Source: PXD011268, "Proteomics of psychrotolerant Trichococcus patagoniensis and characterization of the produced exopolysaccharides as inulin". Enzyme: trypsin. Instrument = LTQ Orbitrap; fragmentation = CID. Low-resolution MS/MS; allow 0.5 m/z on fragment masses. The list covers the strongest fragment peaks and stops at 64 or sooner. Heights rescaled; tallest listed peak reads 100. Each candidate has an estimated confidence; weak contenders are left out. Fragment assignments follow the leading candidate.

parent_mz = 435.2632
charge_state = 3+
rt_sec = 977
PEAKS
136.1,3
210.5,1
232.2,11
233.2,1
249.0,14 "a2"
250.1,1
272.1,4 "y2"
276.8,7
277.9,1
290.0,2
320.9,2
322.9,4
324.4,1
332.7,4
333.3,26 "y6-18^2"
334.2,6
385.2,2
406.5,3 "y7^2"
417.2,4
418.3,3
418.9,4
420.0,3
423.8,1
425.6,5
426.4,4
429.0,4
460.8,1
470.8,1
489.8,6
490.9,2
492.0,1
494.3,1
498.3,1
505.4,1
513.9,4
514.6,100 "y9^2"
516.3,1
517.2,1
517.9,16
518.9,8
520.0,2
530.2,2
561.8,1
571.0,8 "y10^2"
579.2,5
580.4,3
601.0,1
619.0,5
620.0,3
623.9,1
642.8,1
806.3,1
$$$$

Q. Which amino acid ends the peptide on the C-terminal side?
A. R (arginine).

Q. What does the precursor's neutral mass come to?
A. 1302.768 Da, the result of (m/z minus 1.00728) times 3.

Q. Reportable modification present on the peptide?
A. None.

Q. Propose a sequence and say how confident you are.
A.
1) YISEKGKILPR (99%)

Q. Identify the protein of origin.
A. Small ribosomal subunit protein bS18 (rpsR, A0A2T5III7), residues 38 to 48.

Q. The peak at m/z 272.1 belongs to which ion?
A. m/z 272.1: y2, the last 2 residues (PR), charge 1+.

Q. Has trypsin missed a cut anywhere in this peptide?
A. n = 2; after K5 and K7.